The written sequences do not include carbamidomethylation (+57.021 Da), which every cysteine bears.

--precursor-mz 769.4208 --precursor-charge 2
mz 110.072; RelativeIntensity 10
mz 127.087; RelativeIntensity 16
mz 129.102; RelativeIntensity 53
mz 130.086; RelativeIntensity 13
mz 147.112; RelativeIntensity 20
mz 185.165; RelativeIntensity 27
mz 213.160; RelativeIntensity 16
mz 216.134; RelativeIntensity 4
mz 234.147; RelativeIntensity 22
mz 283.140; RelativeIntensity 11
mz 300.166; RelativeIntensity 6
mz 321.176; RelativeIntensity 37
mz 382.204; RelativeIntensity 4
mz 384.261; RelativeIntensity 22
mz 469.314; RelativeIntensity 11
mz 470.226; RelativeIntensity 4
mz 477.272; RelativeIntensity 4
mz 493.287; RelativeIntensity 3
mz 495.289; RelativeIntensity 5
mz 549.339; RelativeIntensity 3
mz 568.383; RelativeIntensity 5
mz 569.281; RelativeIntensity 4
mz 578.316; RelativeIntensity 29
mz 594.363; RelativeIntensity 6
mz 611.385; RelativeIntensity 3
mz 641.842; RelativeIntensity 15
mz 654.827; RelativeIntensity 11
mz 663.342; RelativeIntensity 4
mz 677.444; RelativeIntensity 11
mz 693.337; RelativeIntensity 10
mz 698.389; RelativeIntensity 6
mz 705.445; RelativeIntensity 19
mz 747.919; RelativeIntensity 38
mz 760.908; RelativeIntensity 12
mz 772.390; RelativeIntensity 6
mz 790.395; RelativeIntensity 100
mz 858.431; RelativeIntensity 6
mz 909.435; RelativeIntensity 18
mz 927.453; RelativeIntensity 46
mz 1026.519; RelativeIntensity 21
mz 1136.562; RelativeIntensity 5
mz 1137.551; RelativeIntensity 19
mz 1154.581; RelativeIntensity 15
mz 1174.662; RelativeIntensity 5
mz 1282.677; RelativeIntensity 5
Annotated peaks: y8 790.395; y1-18 129.102; y9 927.453; y3 321.176; y6 578.316; a2 185.165; y2 234.147; b3 384.261; y10 1026.519; y1 147.112; y11-17 1137.551; y9-18 909.435; b2 213.160; y11 1154.581; y1-17 130.086; precursor-17^2 760.908; y12-17^2 654.827; immonium H 110.072; y7 693.337; b5-17 594.363; internal-K[Carbamyl]Q 300.166; y8-18 772.390; y11-18 1136.562; b4-17 495.289; y11-17^2 569.281; y12^2 663.342; internal-PDTGV 470.226; y5 477.272; y2-18 216.134; b5 611.385
Putative peptide: VLK[Carbamyl]QVHPDTGVSSK
Assignment confidence: 0.65
Alternatives: [Carbamyl]-VLKQVHPDTGVSSK (prob. 0.25)
The doubt is over which residue is modified.
Neutral mass: 1536.827 Da

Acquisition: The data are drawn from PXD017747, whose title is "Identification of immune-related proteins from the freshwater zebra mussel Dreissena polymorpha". In terms of species, the sample is from Dreissena polymorpha. Enzymatic digestion was performed using trypsin. Instrument: Q Exactive HF.